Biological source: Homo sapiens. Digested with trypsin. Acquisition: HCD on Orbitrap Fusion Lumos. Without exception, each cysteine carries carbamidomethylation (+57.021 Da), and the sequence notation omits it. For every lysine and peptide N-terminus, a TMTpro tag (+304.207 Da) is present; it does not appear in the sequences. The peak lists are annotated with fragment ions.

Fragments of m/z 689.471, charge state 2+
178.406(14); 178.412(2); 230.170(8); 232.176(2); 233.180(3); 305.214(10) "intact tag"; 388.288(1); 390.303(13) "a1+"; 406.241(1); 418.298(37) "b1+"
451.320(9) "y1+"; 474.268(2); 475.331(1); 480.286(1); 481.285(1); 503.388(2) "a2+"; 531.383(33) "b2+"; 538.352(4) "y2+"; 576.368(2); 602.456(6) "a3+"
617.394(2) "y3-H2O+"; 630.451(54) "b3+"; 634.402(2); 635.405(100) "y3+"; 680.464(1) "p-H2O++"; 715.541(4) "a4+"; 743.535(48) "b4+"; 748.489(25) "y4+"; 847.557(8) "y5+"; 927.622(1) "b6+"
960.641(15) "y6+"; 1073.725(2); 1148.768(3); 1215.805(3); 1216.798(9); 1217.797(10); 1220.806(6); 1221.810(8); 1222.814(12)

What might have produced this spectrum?
ILVIPSK
Confidence: 0.99
Other candidates: none close